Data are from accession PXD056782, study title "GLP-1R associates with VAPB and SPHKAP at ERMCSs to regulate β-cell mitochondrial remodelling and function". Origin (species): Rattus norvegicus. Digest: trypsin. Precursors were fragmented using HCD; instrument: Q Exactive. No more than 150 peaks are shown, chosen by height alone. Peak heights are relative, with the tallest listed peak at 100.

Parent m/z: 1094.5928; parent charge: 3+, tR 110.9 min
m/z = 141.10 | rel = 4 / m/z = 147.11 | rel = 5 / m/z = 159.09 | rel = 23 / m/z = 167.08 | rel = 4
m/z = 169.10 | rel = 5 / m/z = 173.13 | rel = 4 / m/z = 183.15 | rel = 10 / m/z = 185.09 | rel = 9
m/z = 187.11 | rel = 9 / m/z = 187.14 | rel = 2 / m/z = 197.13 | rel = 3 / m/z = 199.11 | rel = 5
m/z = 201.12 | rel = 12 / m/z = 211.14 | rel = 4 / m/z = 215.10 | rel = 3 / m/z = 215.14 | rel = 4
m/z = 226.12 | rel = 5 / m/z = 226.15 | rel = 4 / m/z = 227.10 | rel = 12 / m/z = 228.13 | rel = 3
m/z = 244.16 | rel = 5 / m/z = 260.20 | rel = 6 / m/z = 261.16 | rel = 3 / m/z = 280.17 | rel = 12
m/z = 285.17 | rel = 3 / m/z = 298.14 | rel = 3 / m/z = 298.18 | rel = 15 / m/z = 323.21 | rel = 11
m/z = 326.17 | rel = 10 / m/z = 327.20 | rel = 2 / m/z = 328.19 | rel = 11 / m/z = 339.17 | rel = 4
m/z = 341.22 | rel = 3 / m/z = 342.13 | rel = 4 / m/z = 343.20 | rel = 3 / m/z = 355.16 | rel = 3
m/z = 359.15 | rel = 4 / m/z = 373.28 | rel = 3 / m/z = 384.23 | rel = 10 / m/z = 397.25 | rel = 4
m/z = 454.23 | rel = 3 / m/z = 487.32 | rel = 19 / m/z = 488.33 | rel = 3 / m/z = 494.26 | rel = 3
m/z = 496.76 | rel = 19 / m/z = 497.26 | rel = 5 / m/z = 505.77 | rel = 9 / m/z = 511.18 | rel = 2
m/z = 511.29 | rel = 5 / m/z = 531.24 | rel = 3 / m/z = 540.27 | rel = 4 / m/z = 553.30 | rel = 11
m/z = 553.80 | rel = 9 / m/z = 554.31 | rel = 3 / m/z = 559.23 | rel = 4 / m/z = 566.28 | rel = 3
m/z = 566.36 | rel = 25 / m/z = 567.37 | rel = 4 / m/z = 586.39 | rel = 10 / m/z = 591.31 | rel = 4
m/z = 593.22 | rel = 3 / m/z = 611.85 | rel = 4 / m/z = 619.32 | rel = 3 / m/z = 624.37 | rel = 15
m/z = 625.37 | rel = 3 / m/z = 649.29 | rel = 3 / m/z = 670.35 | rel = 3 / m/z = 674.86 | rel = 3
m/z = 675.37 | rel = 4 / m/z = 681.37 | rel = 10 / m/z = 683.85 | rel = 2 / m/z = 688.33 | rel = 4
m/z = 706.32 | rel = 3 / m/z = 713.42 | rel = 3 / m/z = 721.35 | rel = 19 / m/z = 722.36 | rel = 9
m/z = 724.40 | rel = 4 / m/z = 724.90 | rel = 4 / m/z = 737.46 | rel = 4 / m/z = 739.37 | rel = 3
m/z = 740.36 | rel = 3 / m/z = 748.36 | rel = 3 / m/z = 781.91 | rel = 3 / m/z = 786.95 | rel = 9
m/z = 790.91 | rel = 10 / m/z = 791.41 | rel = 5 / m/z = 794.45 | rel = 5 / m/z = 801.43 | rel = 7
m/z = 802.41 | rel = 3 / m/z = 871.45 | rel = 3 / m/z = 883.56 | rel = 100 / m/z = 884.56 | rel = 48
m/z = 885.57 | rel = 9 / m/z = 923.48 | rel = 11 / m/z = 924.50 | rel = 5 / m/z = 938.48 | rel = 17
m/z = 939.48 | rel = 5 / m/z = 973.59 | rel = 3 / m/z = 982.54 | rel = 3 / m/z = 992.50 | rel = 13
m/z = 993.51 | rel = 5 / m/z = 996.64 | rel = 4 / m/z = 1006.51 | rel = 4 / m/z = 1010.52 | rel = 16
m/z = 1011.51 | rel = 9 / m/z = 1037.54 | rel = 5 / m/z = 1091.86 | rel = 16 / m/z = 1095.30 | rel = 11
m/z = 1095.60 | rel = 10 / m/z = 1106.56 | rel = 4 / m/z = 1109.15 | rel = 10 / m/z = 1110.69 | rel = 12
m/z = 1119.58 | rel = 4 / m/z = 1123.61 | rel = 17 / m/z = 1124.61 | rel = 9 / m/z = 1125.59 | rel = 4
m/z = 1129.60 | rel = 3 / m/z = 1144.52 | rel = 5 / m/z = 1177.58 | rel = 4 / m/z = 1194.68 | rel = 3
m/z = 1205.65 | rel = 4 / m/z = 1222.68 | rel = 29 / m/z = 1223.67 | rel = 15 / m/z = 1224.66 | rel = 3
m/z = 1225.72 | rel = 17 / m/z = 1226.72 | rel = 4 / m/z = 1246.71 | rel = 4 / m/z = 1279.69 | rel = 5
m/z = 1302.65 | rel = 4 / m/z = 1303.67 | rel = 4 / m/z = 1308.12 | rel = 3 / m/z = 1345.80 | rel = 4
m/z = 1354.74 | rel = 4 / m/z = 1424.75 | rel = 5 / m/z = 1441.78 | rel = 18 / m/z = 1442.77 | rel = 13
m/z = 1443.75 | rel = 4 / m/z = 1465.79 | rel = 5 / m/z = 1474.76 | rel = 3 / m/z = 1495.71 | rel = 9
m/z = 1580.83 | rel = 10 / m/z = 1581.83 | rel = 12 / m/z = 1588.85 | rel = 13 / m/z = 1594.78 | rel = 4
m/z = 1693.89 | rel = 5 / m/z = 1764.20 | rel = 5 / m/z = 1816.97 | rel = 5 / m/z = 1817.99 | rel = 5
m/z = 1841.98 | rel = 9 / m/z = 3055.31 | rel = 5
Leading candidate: QRVPAELESLVGSVDLFSEDNIPSLVNILK - confident
Modified residues: none
Elemental formula: C146H241N37O48
Matched intensity: 62%
Bonds covered: 23 of 29
Organism: Rattus norvegicus
Order taken from the database: Q1-R2, P4-E6, S13-V14, P23-L25
Ions assigned: 883.56 y8; 884.56 y8 iso1; 1222.68 b11; 487.32 y4; 496.76 b9-H2O^2; 1441.78 y13; 1123.61 b10; 1225.72 y11; 1010.52 b9; 624.37 int. PSLVNI; 298.18 int. IPS; 1588.85 y14; 992.50 b9-H2O; 201.12 int. SL; 1581.83 b15 iso1; 1110.69 y10; 280.17 int. IPS-H2O; 553.30 b10-H2O^2; 923.48 b8; 328.19 int. VDL; 1095.60 a10; 790.91 b15^2; 586.39 y5; 384.23 b3; 183.15 int. IP-CO; 1580.83 b15; 681.37 b6; 885.57 y8 iso2; 185.09 int. PS; 187.11 int. SV; 505.77 b9^2; 553.80 b10-H2O^2 iso1; 1011.51 b9 iso1; 260.20 y2; 244.16 y4^2; 1424.75 y13-NH3; 1693.89 b16; 1816.97 y16; 1279.69 b12; 147.11 y1; 169.10 int. PA; 993.51 b9-H2O iso1; 791.41 b15^2 iso1; 497.26 b9-H2O^2 iso1; 1465.79 b14; 794.45 b7; 211.14 int. IP; 173.13 int. SL-CO; 996.64 y9; 1226.72 y11 iso1; 397.25 int. PSLV; 1354.74 y12; 724.90 b14-NH3^2; 724.40 b14-H2O^2; 611.85 b11^2; 141.10 int. PA-CO; 359.15 int. GSVD; 1205.65 b11-NH3; 675.37 b13-NH3^2; 167.08 int. PS-H2O; 554.31 b10-H2O^2 iso2; 1194.68 a11; 488.33 y4 iso1; 625.37 int. PSLVNI iso1; 674.86 b13-H2O^2; 343.20 int. VGSV; 261.16 int. LF; 781.91 b15-H2O^2; 215.10 int. VD; 197.13 int. VP; 228.13 int. NI; 341.22 int. NIL; 285.17 b2; 373.28 y3; 327.20 int. LVN; 187.14 y3^2